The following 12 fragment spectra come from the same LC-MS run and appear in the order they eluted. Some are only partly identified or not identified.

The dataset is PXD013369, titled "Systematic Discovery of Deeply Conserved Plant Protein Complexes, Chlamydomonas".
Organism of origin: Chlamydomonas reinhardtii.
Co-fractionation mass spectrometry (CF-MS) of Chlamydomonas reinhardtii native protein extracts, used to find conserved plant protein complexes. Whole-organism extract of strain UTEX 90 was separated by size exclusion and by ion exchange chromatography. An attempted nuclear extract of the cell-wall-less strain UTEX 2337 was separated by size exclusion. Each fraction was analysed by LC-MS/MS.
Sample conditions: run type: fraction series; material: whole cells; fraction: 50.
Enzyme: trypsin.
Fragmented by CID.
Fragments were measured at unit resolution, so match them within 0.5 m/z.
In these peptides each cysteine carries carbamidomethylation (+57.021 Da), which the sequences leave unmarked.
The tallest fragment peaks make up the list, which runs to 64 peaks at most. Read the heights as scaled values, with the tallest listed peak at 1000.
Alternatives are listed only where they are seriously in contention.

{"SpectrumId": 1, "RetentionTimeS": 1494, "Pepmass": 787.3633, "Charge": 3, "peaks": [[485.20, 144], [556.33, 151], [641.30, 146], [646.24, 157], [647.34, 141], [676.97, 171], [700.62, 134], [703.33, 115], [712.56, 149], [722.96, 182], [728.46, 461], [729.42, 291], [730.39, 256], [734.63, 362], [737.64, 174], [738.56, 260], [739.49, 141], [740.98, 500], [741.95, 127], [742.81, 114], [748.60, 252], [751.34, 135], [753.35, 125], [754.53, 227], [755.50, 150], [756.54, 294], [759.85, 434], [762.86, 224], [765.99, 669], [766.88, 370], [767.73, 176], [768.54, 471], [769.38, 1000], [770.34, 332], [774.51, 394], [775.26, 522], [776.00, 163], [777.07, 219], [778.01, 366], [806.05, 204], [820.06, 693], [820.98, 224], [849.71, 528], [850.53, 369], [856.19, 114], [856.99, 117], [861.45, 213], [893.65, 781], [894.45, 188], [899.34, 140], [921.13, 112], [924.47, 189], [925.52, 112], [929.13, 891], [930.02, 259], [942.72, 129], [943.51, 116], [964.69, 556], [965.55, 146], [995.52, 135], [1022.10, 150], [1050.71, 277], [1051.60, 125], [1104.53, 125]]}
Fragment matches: 485.20 (b6-H2O), 556.33 (b7-H2O), 641.30 (y15++ or y7-H2O), 676.97 (y16++), 703.33 (b8-H2O or y17-H2O++), 712.56 (y17++), 734.63 (y26+++), 740.98 (y18++), 820.06 (y20++), 893.65 (y21++), 924.47 (y10), 925.52 (y10 13C), 929.13 (y22++), 964.69 (y23++), 995.52 (y11), 1022.10 (y24++), 1050.71 (y25++)
Candidate: TGTGDAAM(+15.99)ASGAASGAAAGHAEAAGGVR picked at isotope +1, confident, 99%

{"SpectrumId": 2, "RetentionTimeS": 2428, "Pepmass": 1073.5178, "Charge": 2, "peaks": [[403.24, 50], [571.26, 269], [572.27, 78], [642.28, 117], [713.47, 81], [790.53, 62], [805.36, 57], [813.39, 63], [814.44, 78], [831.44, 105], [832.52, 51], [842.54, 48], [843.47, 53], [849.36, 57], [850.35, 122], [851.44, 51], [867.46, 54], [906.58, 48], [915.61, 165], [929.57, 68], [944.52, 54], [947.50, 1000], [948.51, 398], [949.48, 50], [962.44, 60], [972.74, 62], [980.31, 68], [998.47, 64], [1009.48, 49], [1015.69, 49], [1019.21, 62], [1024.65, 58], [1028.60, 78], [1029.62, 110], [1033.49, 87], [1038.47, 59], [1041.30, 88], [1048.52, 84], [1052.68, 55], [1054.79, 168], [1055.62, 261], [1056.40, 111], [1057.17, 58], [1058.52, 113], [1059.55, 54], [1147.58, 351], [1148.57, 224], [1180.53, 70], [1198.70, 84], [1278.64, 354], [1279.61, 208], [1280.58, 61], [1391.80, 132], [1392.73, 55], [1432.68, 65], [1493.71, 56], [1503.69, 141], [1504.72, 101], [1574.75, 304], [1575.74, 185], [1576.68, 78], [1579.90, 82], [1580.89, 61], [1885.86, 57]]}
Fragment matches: 571.26 (y7), 572.27 (y7 13C), 642.28 (y8), 713.47 (y9), 790.53 (y17++), 849.36 (b8-H2O), 850.35 (y10), 851.44 (y10 13C), 867.46 (b8), 906.58 (y19-H2O++), 915.61 (y19++), 929.57 (y11-H2O), 947.50 (y11), 948.51 (y11 13C), 980.31 (b9-H2O), 998.47 (b9), 1029.62 (y21++), 1041.30 (a10), 1058.52 (y12-H2O), 1147.58 (y13), 1148.57 (y13 13C), 1180.53 (b11-H2O), 1198.70 (b11), 1278.64 (y14), 1279.61 (y14 13C), 1391.80 (y15), 1392.73 (y15 13C), 1432.68 (b13), 1503.69 (b14), 1504.72 (b14 13C), 1574.75 (b15), 1575.74 (b15 13C), 1579.90 (y17), 1580.89 (y17 13C)
Candidate: SLDSYSTLMAEPHAAPAAAGGK picked at isotope +1, confident, 99%

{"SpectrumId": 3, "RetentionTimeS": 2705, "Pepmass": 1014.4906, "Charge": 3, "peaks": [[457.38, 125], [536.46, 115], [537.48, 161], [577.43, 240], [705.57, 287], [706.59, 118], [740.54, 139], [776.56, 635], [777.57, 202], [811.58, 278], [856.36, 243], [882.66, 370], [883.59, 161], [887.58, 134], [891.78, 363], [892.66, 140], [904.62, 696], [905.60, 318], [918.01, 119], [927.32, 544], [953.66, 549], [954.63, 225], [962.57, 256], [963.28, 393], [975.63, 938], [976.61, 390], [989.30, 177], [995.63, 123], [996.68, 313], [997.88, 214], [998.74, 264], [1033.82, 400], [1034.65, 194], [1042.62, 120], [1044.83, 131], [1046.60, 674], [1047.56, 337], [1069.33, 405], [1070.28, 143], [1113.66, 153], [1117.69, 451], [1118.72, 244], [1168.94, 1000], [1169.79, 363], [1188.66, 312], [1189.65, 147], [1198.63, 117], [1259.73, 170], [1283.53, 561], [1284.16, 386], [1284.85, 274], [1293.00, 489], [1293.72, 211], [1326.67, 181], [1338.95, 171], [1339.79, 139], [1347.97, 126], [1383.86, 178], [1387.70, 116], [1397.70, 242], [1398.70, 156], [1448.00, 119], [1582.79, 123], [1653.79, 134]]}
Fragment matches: 457.38 (b6), 536.46 (b7-H2O), 577.43 (y5), 705.57 (y6), 706.59 (y6 13C), 740.54 (b9), 776.56 (y7), 777.57 (y7 13C), 811.58 (b10), 856.36 (b23++), 882.66 (b11 or b24-H2O++), 887.58 (y8-NH3), 891.78 (b24++), 904.62 (y8), 905.60 (y8 13C), 927.32 (b25++), 953.66 (b12), 954.63 (b12 13C), 962.57 (b26++), 975.63 (y9), 976.61 (y9 13C), 989.30 (b27-H2O++), 1033.82 (b28++), 1044.83 (y25++), 1046.60 (y10), 1047.56 (y10 13C), 1069.33 (b29++), 1117.69 (y11), 1118.72 (y11 13C), 1168.94 (b31++), 1188.66 (y12), 1189.65 (y12 13C), 1198.63 (b15), 1259.73 (y13), 1283.53 (b33++), 1293.00 (y31++), 1326.67 (b17), 1338.95 (b34-H2O++), 1347.97 (b34++ or y33-H2O++), 1397.70 (b18), 1398.70 (b18 13C), 1448.00 (b36++), 1582.79 (b21)
Candidate: ALSGGAPDAAAAGTSGAAGGAAGAAAAAAQAQTEAEK picked at isotope +1, confident, 99%

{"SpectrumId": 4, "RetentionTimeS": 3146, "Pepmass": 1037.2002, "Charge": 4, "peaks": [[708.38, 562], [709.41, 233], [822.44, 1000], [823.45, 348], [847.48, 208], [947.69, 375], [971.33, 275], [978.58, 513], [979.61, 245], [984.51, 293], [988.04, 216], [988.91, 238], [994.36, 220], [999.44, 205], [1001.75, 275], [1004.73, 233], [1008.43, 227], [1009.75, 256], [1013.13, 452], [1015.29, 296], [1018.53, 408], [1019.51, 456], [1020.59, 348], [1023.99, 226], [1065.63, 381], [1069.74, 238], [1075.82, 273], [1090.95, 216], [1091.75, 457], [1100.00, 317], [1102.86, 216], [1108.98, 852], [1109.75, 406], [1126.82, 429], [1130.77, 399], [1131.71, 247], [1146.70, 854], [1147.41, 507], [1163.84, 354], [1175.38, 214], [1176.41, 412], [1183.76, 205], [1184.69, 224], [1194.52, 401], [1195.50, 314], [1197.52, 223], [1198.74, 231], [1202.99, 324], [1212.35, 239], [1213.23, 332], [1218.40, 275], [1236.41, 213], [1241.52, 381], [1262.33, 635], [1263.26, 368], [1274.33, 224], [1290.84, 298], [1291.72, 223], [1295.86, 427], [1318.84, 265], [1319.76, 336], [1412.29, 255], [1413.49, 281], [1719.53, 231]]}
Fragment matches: 708.38 (y6), 709.41 (y6 13C), 822.44 (y7), 823.45 (y7 13C), 947.69 (b18++ or y18++), 978.58 (y9), 979.61 (y9 13C), 1013.13 (b19++), 1065.63 (y10), 1075.82 (b32+++), 1090.95 (b21++), 1126.82 (y22++ or b22++), 1146.70 (b34+++), 1194.52 (y11), 1195.50 (y11 13C), 1262.33 (b25++), 1290.84 (b26++), 1412.29 (b28++), 1719.53 (b34++)
Candidate: VHYGGEDAHFISDYGGGMMGVADGVGGWQESGVNPADYSR picked at isotope +1, fairly confident, 85%

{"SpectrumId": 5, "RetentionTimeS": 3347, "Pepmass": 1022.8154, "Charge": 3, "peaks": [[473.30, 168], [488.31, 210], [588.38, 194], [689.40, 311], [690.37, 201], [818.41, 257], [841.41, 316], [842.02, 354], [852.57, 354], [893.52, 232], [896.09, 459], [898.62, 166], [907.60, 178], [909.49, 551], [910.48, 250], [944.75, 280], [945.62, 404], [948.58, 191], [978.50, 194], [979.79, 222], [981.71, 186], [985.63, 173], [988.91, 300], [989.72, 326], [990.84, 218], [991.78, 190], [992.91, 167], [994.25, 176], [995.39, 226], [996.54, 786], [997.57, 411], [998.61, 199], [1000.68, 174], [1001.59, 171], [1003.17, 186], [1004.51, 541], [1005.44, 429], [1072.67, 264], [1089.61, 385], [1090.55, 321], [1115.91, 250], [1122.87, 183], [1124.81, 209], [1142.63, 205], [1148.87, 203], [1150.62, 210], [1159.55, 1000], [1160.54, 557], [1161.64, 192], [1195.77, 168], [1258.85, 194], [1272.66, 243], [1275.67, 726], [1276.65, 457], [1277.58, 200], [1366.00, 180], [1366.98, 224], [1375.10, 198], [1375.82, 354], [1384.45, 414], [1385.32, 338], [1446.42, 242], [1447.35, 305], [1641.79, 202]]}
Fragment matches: 473.30 (y4), 588.38 (y5), 689.40 (y6), 818.41 (b7), 852.57 (y16++ or y7), 896.09 (y17++), 909.49 (y8), 910.48 (y8 13C), 978.50 (y9-H2O), 988.91 (y18++), 996.54 (y9), 997.57 (y9 13C), 1089.61 (b10), 1090.55 (b10 13C), 1124.81 (y21++), 1142.63 (y10-NH3), 1159.55 (y10), 1160.54 (y10 13C), 1272.66 (y11), 1275.67 (b11), 1276.65 (b11 13C), 1384.45 (y25++), 1446.42 (b27++)
Candidate: AQVPYCVSLAWSADGSTLYSGYTDGQIR picked at isotope +1, fairly confident, 90%

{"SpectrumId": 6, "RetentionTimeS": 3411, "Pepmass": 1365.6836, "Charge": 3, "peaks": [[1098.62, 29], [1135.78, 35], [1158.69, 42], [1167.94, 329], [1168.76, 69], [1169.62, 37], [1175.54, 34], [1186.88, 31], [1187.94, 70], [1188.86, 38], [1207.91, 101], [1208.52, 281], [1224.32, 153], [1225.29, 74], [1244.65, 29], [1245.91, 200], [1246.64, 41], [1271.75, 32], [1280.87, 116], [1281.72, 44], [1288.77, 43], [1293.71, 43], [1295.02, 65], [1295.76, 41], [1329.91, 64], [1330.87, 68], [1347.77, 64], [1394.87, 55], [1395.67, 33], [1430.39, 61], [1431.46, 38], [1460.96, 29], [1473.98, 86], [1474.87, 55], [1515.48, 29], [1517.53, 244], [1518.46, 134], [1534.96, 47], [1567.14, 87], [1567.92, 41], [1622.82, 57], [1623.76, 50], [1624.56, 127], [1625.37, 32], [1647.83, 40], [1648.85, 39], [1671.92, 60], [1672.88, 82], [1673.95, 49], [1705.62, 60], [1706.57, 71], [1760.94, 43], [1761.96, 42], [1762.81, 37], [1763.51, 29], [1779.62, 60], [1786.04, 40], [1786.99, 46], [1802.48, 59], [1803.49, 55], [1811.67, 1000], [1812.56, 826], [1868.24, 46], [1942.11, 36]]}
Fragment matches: 1098.62 (y11), 1167.94 (y23++), 1207.91 (y35+++), 1224.32 (y24++), 1245.91 (y36+++), 1280.87 (y25++), 1394.87 (y27++), 1430.39 (y28++), 1473.98 (y29++), 1517.53 (y30++), 1567.14 (y31++), 1647.83 (b15), 1648.85 (b15 13C), 1760.94 (b16), 1761.96 (b16 13C), 1811.67 (y35++)
Candidate: LVFLPDYNVSSAEVIIPATELSQHISTAGTEASGTSNM(+15.99)K picked at isotope +1, fairly confident, 85%

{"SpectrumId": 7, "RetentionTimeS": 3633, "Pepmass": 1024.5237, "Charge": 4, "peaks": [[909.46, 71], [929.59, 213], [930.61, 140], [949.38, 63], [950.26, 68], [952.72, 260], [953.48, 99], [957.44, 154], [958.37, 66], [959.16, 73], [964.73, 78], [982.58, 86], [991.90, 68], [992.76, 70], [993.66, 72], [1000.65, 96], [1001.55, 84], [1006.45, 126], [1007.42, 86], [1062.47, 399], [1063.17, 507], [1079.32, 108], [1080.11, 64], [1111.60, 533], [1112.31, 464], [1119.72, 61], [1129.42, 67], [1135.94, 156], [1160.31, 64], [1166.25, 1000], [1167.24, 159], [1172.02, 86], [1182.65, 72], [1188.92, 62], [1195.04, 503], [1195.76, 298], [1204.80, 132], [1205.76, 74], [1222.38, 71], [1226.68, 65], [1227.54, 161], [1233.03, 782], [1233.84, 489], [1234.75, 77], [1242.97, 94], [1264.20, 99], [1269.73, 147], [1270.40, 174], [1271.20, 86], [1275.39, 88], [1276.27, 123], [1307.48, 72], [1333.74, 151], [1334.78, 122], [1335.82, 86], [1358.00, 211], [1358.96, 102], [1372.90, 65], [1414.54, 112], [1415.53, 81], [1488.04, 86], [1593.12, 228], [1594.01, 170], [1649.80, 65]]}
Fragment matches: 909.46 (b8), 929.59 (y8), 930.61 (y8 13C), 982.58 (y9-H2O), 1000.65 (y9), 1006.45 (b9), 1007.42 (b9 13C), 1062.47 (y28+++), 1079.32 (y19++), 1111.60 (y29+++), 1119.72 (b10), 1135.94 (y20++), 1195.04 (y31+++), 1204.80 (y11), 1205.76 (y11 13C), 1233.03 (y32+++), 1242.97 (y22++), 1307.48 (y23++), 1333.74 (y12), 1334.78 (y12 13C), 1358.00 (y24++), 1414.54 (y25++), 1488.04 (y26++), 1593.12 (y28++)
Candidate: LGVQNSYFPLFITEDVLNTEKDHVEGFAPEVAWVTK picked at isotope +2, fairly confident, 85%; else LGVQNSYFPLFITEDVLN(+0.98)TEKDHVEGFAPEVAWVTK picked at isotope +1, doubtful, 15%
Deamidation and a 13C precursor both add about 1 Da.

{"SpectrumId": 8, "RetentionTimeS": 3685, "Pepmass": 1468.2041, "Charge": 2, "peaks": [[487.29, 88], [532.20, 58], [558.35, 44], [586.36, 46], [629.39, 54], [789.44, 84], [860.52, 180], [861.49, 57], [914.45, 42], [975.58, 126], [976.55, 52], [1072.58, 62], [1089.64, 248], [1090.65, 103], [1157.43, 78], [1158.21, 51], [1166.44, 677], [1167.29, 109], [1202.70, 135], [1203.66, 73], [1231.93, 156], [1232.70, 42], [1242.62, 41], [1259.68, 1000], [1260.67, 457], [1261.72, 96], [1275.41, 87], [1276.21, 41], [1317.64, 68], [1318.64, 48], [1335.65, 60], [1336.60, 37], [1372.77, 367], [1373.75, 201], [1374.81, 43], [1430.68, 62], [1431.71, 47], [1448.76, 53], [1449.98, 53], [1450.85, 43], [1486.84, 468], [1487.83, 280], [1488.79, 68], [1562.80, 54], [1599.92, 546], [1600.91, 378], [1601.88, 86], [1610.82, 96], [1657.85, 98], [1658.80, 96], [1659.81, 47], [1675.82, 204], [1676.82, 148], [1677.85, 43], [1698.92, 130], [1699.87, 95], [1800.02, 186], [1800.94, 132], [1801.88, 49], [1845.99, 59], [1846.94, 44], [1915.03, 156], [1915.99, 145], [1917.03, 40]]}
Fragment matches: 487.29 (y5), 558.35 (y6), 586.36 (b7-H2O), 629.39 (y7), 789.44 (y8), 860.52 (y9), 975.58 (y10), 976.55 (y10 13C), 1072.58 (y11-NH3), 1089.64 (y11), 1090.65 (y11 13C), 1166.44 (y23++), 1202.70 (y12), 1203.66 (y12 13C), 1231.93 (y24++), 1242.62 (y13-NH3), 1259.68 (y13), 1260.67 (y13 13C), 1275.41 (y25++), 1317.64 (b14-H2O), 1335.65 (b14), 1336.60 (b14 13C), 1372.77 (y14), 1373.75 (y14 13C), 1430.68 (b15-H2O), 1448.76 (b15), 1486.84 (y15), 1487.83 (y15 13C), 1562.80 (b16), 1599.92 (y16), 1600.91 (y16 13C), 1657.85 (b17-H2O), 1675.82 (b17), 1676.82 (b17 13C), 1698.92 (y17), 1699.87 (y17 13C), 1800.02 (y18), 1800.94 (y18 13C), 1845.99 (b19), 1846.94 (b19 13C), 1915.03 (y19), 1915.99 (y19 13C)
Candidate: SGAAVSMPGMMDTVLNLGLNDACAAGLAAR picked at isotope +1, confident, 99%

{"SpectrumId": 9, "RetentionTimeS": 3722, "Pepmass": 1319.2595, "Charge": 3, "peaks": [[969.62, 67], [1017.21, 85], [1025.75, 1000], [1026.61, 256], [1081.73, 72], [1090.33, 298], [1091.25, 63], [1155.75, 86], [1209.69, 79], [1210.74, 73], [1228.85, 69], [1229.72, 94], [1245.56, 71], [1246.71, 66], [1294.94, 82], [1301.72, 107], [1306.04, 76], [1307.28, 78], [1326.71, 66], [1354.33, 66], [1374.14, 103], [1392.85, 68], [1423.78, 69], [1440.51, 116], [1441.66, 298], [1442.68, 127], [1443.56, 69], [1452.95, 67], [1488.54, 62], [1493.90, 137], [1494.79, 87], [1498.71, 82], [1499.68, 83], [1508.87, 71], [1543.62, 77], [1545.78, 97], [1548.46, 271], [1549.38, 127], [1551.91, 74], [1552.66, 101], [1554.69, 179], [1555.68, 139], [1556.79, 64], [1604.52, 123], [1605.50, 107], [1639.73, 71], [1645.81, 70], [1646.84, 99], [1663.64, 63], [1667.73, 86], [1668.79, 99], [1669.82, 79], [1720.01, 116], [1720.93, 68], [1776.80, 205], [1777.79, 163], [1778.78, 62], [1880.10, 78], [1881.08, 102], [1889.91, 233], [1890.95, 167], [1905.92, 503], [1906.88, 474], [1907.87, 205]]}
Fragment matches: 969.62 (y7), 1025.75 (y18++), 1090.33 (y19++), 1155.75 (y20++), 1209.69 (b12), 1210.74 (b12 13C), 1326.71 (y11), 1441.66 (y12), 1442.68 (y12 13C), 1493.90 (b28++), 1498.71 (b14), 1499.68 (b14 13C), 1551.91 (y26++), 1554.69 (y13), 1555.68 (y13 13C), 1645.81 (b15), 1667.73 (y14), 1776.80 (b16), 1777.79 (b16 13C), 1905.92 (b17), 1906.88 (b17 13C)
Candidate: AGAPVDQTIDQLCEFMEPGDIIIDGGNEWYENTEK picked at isotope +1, doubtful, 30%; else AGAPVDQTIDQLCEFMEPGDIIIDGGN(+0.98)EWYENTEK, doubtful, 30%; else AGAPVDQTIDQ(+0.98)LCEFMEPGDIIIDGGNEWYENTEK, doubtful, 15%; else AGAPVDQTIDQLCEFMEPGDIIIDGGNEWYEN(+0.98)TEK, doubtful, 10%
Deamidation and a 13C precursor both add about 1 Da.

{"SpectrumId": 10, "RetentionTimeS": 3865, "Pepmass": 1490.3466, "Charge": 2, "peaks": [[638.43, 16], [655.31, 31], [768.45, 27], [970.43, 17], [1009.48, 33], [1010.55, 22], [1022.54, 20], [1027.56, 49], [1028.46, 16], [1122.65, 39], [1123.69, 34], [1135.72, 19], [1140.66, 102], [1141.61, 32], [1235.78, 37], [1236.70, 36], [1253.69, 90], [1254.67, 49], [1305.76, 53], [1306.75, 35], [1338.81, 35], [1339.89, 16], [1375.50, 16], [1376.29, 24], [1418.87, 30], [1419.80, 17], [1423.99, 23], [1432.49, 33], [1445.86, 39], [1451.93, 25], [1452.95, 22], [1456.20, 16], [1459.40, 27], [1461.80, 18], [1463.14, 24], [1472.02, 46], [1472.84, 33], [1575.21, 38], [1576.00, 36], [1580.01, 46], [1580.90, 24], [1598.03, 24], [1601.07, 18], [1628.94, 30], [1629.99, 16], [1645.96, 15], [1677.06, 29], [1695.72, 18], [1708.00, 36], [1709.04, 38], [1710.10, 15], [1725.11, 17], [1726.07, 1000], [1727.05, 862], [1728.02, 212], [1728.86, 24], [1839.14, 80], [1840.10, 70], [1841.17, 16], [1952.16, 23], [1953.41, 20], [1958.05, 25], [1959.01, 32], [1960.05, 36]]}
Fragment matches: 655.31 (b6), 768.45 (b7), 1009.48 (b10-H2O), 1022.54 (y9), 1027.56 (b10), 1028.46 (b10 13C), 1122.65 (b11-H2O), 1135.72 (y10), 1140.66 (b11), 1141.61 (b11 13C), 1235.78 (b12-H2O), 1253.69 (b12), 1254.67 (b12 13C), 1305.76 (y12), 1306.75 (y12 13C), 1418.87 (y13), 1432.49 (y27++), 1628.94 (y15), 1629.99 (y15 13C), 1708.00 (y16-H2O), 1726.07 (y16), 1727.05 (y16 13C), 1839.14 (y17), 1840.10 (y17 13C), 1952.16 (y18)
Candidate: DQIQAVIDSGLIPPLIGLLATAEFDIKK picked at isotope +1, fairly confident, 90%

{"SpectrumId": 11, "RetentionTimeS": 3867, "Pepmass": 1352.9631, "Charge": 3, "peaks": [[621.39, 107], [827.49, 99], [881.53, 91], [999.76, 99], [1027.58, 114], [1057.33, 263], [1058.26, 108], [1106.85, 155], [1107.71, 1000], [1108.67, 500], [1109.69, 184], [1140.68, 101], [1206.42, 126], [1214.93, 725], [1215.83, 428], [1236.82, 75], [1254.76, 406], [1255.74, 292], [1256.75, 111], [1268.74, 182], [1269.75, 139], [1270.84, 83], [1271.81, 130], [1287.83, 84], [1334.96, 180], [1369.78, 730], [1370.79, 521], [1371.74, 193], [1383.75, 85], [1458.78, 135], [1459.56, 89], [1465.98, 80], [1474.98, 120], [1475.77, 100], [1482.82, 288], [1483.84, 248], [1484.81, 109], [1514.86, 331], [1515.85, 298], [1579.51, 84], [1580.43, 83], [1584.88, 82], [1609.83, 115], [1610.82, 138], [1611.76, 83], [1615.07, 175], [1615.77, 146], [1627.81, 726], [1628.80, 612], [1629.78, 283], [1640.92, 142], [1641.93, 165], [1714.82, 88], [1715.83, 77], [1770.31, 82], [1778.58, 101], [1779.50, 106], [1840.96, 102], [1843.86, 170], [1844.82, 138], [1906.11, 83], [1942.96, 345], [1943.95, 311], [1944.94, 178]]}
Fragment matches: 621.39 (y5), 827.49 (b8), 881.53 (y7 or b9-NH3), 1027.58 (b10), 1107.71 (y9), 1108.67 (y9 13C), 1140.68 (b11), 1214.93 (y22++), 1236.82 (y10-H2O), 1254.76 (y10), 1255.74 (y10 13C), 1268.74 (b12), 1269.75 (b12 13C), 1271.81 (y23++), 1287.83 (b25++), 1369.78 (y11), 1370.79 (y11 13C), 1383.75 (b13), 1458.78 (y26++), 1482.82 (y12), 1483.84 (y12 13C), 1514.86 (b14 or b29-H2O++), 1609.83 (b15-H2O), 1610.82 (b15-NH3), 1611.76 (b15-NH3 13C), 1627.81 (b15), 1628.80 (b15 13C), 1640.92 (y14), 1641.93 (y14 13C), 1714.82 (b16), 1715.83 (b16 13C), 1843.86 (b17), 1844.82 (b17 13C), 1906.11 (b35++), 1942.96 (b18), 1943.95 (b18 13C)
Candidate: SLGQNPTEAELQDMISEVDADGN(+0.98)GTIDFPEFLMLMAR picked at isotope +1, fairly confident, 85%

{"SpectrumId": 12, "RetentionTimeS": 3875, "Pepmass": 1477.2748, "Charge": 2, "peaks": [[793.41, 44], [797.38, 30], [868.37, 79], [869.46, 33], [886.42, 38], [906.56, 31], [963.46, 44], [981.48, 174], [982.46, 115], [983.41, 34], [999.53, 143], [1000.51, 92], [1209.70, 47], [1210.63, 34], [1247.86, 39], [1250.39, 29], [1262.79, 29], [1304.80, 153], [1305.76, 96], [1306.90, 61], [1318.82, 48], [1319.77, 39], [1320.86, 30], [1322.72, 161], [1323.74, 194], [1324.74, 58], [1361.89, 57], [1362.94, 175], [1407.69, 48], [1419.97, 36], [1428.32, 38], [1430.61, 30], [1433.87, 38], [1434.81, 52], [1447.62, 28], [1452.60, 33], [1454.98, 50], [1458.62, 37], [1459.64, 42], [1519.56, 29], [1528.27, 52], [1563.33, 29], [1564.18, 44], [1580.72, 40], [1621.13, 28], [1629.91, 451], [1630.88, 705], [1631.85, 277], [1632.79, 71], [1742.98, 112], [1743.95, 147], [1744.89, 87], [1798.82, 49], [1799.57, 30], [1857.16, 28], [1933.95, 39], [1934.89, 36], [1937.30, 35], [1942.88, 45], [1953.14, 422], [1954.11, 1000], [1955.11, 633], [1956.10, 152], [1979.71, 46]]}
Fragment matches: 793.41 (y6), 797.38 (b12-H2O), 868.37 (b13-H2O), 869.46 (b13-H2O 13C), 886.42 (b13), 906.56 (y7), 981.48 (b14-H2O), 982.46 (b14-H2O 13C), 999.53 (b14), 1000.51 (b14 13C), 1209.70 (b16), 1210.63 (b16 13C), 1247.86 (y10), 1318.82 (y11), 1319.77 (y11 13C), 1322.72 (b17), 1433.87 (y12), 1629.91 (y14), 1742.98 (y15), 1743.95 (y15 13C), 1953.14 (y17)
Candidate: SDAAGGGGGGAGALPLLPVDAEVLLTWMVEK picked at isotope +2, fairly confident, 90%